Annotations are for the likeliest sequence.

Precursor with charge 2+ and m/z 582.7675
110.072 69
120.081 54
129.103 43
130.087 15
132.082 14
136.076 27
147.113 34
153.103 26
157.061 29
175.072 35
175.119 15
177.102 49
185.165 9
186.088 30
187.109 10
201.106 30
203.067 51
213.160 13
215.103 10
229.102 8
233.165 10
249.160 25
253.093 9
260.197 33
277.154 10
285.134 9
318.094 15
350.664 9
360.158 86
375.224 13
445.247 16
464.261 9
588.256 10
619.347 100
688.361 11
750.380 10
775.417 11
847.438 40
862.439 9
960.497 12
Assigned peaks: y5 (619.347); int PFD (360.158); immonium F (120.081); b2 (203.067); y1-H2O (129.103); y7 (847.438); a2 (175.072); y1 (147.113); y2 (260.197); b3 (318.094); y1-NH3 (130.087); y3 (375.224); y6 (750.380)
Rank 1: SDDPMPFDIK
Posterior probability: 0.99
Chemical formula: C51H77N11O18S
Precursor error: +3.1 ppm
Backbone bonds with an ion: 7 of 9
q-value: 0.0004
Protein: Carbonyl reductase [NADPH] 3 (CBR3, O75828)
Residues: 97-106
Precursor neutral mass: 1163.520 Da

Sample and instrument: This one is from Homo sapiens. Proteins were cut into peptides with trypsin. The mass spectrometer used was Q Exactive, with HCD as the fragmentation method.